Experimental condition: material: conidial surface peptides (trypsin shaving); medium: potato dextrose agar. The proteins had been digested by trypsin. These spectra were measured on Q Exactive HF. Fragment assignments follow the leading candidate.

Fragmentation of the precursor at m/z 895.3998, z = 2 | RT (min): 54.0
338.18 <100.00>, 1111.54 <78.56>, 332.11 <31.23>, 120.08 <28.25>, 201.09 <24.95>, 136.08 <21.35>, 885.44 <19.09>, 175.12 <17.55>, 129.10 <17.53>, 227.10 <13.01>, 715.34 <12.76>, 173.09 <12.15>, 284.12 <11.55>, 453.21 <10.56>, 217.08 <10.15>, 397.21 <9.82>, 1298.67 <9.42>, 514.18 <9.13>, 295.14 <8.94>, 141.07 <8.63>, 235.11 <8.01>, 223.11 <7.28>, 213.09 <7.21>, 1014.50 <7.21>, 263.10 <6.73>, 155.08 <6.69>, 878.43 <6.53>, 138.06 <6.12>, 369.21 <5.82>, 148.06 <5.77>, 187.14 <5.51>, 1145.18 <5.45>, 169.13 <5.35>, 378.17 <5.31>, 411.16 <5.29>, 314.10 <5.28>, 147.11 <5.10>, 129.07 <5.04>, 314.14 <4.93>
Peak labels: y2 (338.18), y9 (1111.54), internal TDD (332.11), imm. F (120.08), b2 (201.09), imm. Y (136.08), y7 (885.44), y1 (175.12), internal PE (227.10), y5 (715.34), a2 (173.09), b3-H2O (284.12), y3 (453.21), internal TD (217.08), internal PEGL (397.21), b5-H2O (514.18), internal DF-CO (235.11), y8 (1014.50), internal DF (263.10), internal TDD-H2O (314.10)
Potential peptides: {"AETDDFPEGLYVDYR": "high"}
PTMs: none | Precursor error: +0.4 ppm | Explained intensity: 77% | Cleavages seen: 8 of 14 | From protein: Probable beta-glucosidase L (bglL, Q4WGT3) | Neutral mass: 1788.785 Da